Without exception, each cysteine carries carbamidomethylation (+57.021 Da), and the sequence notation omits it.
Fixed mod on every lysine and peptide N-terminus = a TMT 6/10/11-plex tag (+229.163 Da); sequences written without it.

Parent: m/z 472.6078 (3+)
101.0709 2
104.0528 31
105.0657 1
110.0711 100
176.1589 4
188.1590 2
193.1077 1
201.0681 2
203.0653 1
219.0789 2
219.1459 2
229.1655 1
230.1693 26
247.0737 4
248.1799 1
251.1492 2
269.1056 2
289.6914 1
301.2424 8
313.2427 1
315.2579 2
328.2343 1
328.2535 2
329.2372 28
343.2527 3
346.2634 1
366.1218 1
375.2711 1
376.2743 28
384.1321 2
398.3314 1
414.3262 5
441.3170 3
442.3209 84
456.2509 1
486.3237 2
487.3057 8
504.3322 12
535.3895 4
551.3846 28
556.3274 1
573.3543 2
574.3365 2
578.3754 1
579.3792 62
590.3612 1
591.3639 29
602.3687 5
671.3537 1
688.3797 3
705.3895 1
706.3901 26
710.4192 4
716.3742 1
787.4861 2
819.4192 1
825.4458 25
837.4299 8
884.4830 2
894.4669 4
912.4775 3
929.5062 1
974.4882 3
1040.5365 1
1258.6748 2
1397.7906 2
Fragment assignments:
376.2743 y1
504.3322 y2
591.3639 y3
706.3901 y4
837.4299 y5
974.4882 y6
329.2372 b1
442.3209 b2
579.3792 b3
710.4192 b4
825.4458 b5
912.4775 b6
1040.5365 b7
486.3237 y2-H2O
487.3057 y2-NH3
573.3543 y3-H2O
574.3365 y3-NH3
688.3797 y4-H2O
819.4192 y5-H2O
894.4669 b6-H2O
301.2424 a1
414.3262 a2
551.3846 a3
884.4830 a6
203.0653 int(DS)
219.0789 int(MD-CO)
247.0737 int(MD)
251.1492 int(LH)
269.1056 int(HM)
384.1321 int(HMD)
101.0709 immonium Q
104.0528 immonium M
110.0711 immonium H
230.1693 whole tag
Suggested sequence: VLHMDSQK
Confidence: confident
Precursor mass error: +0.5 ppm
Bond coverage: 7 of 7
Protein: Rab GDP dissociation inhibitor (NEMVEDRAFT_v1g163393, A7RW44)
Location: 30-37
Precursor neutral mass: 1414.802 Da
Residues the ladder does not order: none

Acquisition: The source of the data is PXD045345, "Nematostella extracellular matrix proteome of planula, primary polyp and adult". The sample under study is from Nematostella vectensis. Protease for the digest: trypsin. Source instrument: Q Exactive.